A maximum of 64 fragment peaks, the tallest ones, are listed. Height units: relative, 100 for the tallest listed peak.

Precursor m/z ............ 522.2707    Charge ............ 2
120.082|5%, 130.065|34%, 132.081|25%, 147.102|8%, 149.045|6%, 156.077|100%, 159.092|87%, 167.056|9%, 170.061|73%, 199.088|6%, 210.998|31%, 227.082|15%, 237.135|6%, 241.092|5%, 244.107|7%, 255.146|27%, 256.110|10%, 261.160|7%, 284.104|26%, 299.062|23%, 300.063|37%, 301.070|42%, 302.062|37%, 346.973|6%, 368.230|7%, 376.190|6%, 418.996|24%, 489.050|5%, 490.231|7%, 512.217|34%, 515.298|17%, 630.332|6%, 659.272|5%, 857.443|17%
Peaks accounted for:
156.077: y1
255.146: y2
368.230: y3
515.298: y4
630.332: y5
244.107: b2
237.135: y2-H2O
376.190: internal-LDF
120.082: imm(F)
159.092: imm(W)
Putative peptide: WGGLDFLVH
P(correct): 0.99
Modified residues: none
Molecular formula: C51H70N12O12
Theoretical neutral mass: 1042.5236 Da
Error: +3.1 ppm
Explained intensity: 35%
Bonds covered: 6 of 8
Protein: Enoyl-[acyl-carrier-protein] reductase [NADH] (fabI-2, Q57A95)
Position in protein: 83-91
Protein's organism: Brucella abortus
Termini: one end was not made by the enzyme
Order taken from the database: W1-G2, G3-L4

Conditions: Material from Brucella abortus was analysed. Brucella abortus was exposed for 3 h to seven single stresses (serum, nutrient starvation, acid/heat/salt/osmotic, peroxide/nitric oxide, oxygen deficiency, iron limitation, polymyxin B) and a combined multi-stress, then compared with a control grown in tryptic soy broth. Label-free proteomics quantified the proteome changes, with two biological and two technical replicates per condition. Recorded for this sample: strain: 104-M; material: cells. The proteins had been digested by trypsin. Data were collected on Q Exactive.